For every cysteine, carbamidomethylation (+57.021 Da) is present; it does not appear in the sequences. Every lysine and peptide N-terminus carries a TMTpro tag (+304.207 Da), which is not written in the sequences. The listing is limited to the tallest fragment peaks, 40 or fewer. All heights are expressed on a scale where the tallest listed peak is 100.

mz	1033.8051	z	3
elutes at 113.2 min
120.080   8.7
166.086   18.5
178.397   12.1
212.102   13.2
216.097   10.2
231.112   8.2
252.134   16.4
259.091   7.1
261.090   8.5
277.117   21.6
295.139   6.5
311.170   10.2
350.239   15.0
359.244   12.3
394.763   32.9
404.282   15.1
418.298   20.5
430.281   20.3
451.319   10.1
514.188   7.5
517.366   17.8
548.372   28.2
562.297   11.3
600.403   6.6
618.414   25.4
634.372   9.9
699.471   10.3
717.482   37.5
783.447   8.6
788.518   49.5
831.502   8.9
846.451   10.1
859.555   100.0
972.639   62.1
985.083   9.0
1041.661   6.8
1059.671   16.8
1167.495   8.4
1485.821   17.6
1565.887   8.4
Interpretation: IVTVAAISQDS[+79.9663]NPAT[+79.9663]PNVSTNMEEF
Conf.: 0.75
Alternative assignments: IVTVAAISQDS[+79.9663]NPATPNVS[+79.9663]TNMEEF - 0.05
Identified fragments (best match): y1 +F (166.09), y10 (1167.50), b1 +I (418.30), b2 +V (517.37), b3 +T (618.41), b4 +V (717.48), b5 +A (788.52), b6 +A (859.56), b7 +I (972.64), b8 +S (1059.67), y2-H2O (277.12), b3-H2O (600.40), b4-H2O (699.47), b8-H2O (1041.66), b12-H3PO4 (1485.82), internal NP (212.10), internal SQ (216.10), internal EE (259.09), internal ME (261.09), internal PNV (311.17), F immonium (120.08)

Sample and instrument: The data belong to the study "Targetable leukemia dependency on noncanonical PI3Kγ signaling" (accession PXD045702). The sample is from Homo sapiens. Sample details: extract: phosphopeptide enrichment (Fe-NTA). The digest was prepared with trypsin. The fragmentation method was HCD, and the measurements were made on Orbitrap Fusion Lumos.